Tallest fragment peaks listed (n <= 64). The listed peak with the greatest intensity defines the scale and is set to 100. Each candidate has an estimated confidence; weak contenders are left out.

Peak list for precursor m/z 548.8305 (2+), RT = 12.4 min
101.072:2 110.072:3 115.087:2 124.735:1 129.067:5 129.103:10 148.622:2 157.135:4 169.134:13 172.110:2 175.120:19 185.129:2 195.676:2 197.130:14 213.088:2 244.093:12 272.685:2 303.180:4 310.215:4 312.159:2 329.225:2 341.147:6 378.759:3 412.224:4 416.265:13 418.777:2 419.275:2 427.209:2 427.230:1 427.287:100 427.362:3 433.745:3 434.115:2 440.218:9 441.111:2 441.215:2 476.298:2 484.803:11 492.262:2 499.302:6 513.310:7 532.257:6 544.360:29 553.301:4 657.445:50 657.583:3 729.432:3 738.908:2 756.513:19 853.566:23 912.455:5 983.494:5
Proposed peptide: AGDPVLKIQR
How sure: 99%
Elemental formula: C48H85N15O14 | Monoisotopic mass: 1095.6400 Da | Bonds covered: 9 of 9 | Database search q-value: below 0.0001 | Observed mass: 1095.646 Da | Order not shown by the fragments: none
Peak identities: 101.072 a2; 129.067 b2; 169.134 int(PV-CO); 175.120 y1; 197.130 int(PV); 213.088 int(DP); 244.093 b3; 303.180 y2; 310.215 int(PVL); 312.159 int(DPV); 329.225 y5++; 341.147 b4; 378.759 y6++; 412.224 a5; 416.265 y3; 418.777 y7-NH3++; 427.287 y7++; 440.218 b5; 484.803 y8++; 513.310 y9++; 544.360 y4; 553.301 b6; 657.445 y5; 756.513 y6; 853.566 y7

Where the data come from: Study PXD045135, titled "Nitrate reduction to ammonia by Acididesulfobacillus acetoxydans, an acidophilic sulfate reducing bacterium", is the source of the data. This one is from Acididesulfobacillus acetoxydans. Conditions of this sample: strain: DSM 29876; material: cells; medium: anoxic basal medium with glycerol and yeast extract; time: mid-exponential phase; treatment: sulfate as electron acceptor (20 mM sulfate). Protein digestion was performed with trypsin. The instrument in this experiment was Orbitrap Exploris 480; ions were fragmented by HCD.